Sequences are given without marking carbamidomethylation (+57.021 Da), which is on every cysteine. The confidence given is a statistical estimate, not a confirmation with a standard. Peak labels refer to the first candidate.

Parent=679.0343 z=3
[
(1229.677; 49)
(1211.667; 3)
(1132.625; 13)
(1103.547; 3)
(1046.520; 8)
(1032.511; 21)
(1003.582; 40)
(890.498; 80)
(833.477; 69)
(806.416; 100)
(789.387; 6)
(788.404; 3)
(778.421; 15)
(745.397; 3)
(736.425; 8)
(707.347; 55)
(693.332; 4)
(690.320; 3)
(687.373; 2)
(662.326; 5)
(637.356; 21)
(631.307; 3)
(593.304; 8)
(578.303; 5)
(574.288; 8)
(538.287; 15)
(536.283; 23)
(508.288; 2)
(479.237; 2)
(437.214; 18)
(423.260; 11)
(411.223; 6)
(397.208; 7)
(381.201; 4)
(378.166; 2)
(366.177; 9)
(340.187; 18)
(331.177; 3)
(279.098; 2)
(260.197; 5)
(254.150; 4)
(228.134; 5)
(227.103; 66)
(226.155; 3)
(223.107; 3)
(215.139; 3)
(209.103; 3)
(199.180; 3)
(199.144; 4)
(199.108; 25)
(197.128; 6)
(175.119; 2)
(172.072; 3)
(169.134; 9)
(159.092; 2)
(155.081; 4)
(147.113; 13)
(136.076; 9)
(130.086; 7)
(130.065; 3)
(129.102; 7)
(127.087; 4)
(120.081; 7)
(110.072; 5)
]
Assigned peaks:
147.11 y1
260.20 y2
423.26 y3
538.29 y4
637.36 y5
736.43 y6
833.48 y7
890.50 y8
1003.58 y9
1132.63 y10
1229.68 y11
366.18 b3
437.21 b4
536.28 b5
593.30 b6
707.35 b7
806.42 b8
1032.51 b10
129.10 y1-H2O
130.09 y1-NH3
1211.67 y11-H2O
690.32 b7-NH3
788.40 b8-H2O
789.39 b8-NH3
508.29 a5
778.42 a8
127.09 int. GP-CO
155.08 int. GP
169.13 int. VP-CO
172.07 int. GN
197.13 int. VP
199.11 int. PE-CO
199.14 int. VV
209.10 int. HA
227.10 int. PE
228.13 int. AVG
254.15 int. GPV
279.10 int. DY
340.19 int. PEL
378.17 int. VDY
397.21 int. PELG
411.22 int. PVVD
574.29 int. PVVDY
687.37 int. PVVDYI
110.07 imm(H)
136.08 imm(Y)
Peptide: LDHAVGNVPELGPVVDYIK (prob. 0.99)
Calculated mass: 2034.0786 Da; Cleavages seen: 16 of 18; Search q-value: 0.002; Neutral mass: 2034.081 Da

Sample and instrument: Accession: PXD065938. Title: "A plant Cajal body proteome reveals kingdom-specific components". The origin of the sample is Nicotiana benthamiana. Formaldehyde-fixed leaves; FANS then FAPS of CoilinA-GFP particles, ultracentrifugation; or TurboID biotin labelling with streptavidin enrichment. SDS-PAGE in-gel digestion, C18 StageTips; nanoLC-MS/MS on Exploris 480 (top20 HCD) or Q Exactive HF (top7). Sample conditions: material: leaf; extract: streptavidin-enriched biotinylated proteins; treatment: biotin labelling; method: Q Exactive HF, top7; pooled peak list. Enzyme used for proteolysis: trypsin. The software merged each recognised isotope cluster into one peak at charge 1.